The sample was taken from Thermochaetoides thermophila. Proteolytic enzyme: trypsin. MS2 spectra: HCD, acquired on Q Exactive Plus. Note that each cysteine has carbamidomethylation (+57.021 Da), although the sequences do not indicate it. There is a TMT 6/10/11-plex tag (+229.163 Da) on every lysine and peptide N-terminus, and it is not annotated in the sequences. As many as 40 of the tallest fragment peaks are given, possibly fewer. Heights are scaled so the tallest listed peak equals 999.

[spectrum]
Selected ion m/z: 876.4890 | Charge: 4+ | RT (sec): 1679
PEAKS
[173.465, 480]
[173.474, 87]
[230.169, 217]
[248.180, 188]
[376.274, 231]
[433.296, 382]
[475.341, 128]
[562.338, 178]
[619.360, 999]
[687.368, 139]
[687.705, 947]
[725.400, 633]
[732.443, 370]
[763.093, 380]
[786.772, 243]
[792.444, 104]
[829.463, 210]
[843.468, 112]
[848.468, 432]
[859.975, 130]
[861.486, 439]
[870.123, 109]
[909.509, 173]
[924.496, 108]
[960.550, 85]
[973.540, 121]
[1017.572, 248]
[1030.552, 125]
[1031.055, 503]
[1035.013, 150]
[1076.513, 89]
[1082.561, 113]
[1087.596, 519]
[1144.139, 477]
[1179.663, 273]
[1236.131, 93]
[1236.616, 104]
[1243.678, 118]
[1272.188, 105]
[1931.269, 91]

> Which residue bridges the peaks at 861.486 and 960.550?
The residue matching the gap of 99.064 is valine (V), residue mass 99.068.

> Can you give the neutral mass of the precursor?
The m/z less the proton mass (1.00728), all multiplied by 4, is 3501.927 Da.

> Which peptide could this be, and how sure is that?
1. EKDKEEGSQVQDLLAQGVEIGEGK, 99%

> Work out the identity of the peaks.
230.169 = tag ion | 376.274 = y1 | 433.296 = y2 | 562.338 = y3 | 619.360 = y4 | 687.705 = b12^3+ | 725.400 = b13^3+ | 732.443 = y5 | 763.093 = b14^3+ | 786.772 = b15^3+ | 829.463 = b16^3+ | 843.468 = y14^2+ | 848.468 = b17^3+ | 859.975 = b9^2+ | 861.486 = y6 | 909.509 = b10^2+ | 924.496 = b19^3+ | 960.550 = y7 | 973.540 = b11^2+ | 1017.572 = y8 | 1031.055 = b12^2+ | 1087.596 = b13^2+ | 1144.139 = b14^2+ | 1179.663 = b15^2+ | 1243.678 = b16^2+ | 1272.188 = b17^2+

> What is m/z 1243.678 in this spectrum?
The signal at m/z 1243.678 corresponds to b16^2+, namely the first 16 residues (EKDKEEGSQVQDLLAQ), charge 2+.

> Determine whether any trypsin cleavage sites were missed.
missed=2; after K2 and K4.

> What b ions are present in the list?
b9, b10, b11, b12, b13, b14, b15, b16, b17 and b19.

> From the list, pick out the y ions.
y1, y2, y3, y4, y5, y6, y7, y8 and y14.